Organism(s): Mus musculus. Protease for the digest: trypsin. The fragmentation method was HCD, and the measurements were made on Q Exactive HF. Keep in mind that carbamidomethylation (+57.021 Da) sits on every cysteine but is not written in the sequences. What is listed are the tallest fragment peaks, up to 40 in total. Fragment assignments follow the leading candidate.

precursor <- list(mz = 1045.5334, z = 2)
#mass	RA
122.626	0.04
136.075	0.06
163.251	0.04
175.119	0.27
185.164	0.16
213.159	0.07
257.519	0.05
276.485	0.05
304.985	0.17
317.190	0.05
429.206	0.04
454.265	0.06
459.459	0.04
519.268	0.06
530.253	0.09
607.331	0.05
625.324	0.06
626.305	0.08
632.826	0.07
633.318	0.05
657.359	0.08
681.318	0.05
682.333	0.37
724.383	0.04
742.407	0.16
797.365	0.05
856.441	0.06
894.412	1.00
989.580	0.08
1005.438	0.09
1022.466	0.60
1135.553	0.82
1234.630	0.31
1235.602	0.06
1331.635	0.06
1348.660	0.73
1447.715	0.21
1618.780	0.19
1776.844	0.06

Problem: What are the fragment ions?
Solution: immonium Y (136.08), y1 (175.12), a2 (185.16), b2 (213.16), y3 (317.19), b5-H2O (454.27), y5 (519.27), b7-H2O (625.32), b7-NH3 (626.31), y6 (682.33), y13^2 (724.38), b8 (742.41), y7 (797.37), b9 (856.44), y8 (894.41), y9-NH3 (1005.44), y9 (1022.47), y10 (1135.55), y11 (1234.63), y12-NH3 (1331.64), y12 (1348.66), y13 (1447.72), y15 (1618.78), y17 (1776.84)

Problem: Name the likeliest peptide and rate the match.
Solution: VLTGTGNVNVIQPDYAMAAR - 0.99

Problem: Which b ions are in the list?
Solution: b2, b8 and b9.

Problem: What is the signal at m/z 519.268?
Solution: The peak at m/z 519.268 belongs to y5, i.e. the last 5 residues (AMAAR), charge 1+.

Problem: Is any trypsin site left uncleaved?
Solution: There are none.

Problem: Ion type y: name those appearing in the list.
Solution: y1, y3, y5, y6, y7, y8, y9, y10, y11, y12, y13, y15 and y17.